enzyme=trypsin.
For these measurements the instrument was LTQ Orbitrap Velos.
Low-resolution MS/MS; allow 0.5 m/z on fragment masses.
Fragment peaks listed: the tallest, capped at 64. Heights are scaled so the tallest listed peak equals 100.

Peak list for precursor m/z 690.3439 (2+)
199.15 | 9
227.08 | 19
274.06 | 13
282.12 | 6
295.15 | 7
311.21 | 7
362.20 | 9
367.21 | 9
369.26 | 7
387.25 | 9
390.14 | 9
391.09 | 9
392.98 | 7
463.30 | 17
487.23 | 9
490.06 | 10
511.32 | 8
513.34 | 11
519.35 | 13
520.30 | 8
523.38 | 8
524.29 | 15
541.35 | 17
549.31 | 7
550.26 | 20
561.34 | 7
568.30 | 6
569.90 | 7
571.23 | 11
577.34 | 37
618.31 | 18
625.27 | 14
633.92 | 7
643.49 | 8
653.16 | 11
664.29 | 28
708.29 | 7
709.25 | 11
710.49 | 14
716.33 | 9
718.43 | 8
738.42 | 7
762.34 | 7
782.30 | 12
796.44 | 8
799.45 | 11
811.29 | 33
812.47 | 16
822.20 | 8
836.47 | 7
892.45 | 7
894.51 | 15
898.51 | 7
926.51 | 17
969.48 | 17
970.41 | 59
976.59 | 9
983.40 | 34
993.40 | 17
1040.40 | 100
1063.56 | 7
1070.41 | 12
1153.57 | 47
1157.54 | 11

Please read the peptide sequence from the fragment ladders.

For the precursor at m/z 690.3439 in charge state 2+, the neutral mass is 1378.673 Da.

Beginning at water plus a proton (19.018), read the y ions from the C-terminus:
y ion 390.14: +371.12 = residues left unassigned
y ion 550.26: +160.12 = C(+57.02)
y ion 664.29: +114.03 = N
y ion 811.29: +147.00 = F
y ion 926.51: +115.22 = D
y ion 983.40: +56.89 = G
y ion 1040.40: +57.00 = G
y ion 1153.57: +113.17 = L/I
MH+ - last y ion: 226.11 = tentatively E + P, or L/I + L/I, order unknown

b series, read from the N-terminus, beginning at a proton (1.007):
b2 227.08: +226.07 = tentatively E + P, or L/I + L/I, order unknown
b ion 716.33: +489.25 = residues left unassigned

These steps get as far as {226.07}LGGDFNC[Carbamidomethyl]{371.12}, leaving the gaps open. I and L are not distinguished.

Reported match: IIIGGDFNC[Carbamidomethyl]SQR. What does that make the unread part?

226.07: II, 226.168 by calculation
371.12: SQR, 371.192 by calculation
Total: 1378.666 Da calculated, 1378.673 Da from the precursor.

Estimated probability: 0.99
Fragment ions: 390.14 is y3 | 550.26 is y4 | 664.29 is y5 | 811.29 is y6 | 926.51 is y7 | 983.40 is y8 | 1040.40 is y9 | 1153.57 is y10 | 577.34 is y10++ | 633.92 is y11++ | 227.08 is b2 | 716.33 is b7 | 568.30 is y10-H2O++ | 199.15 is a2 | 369.26 is a4 | 541.35 is a6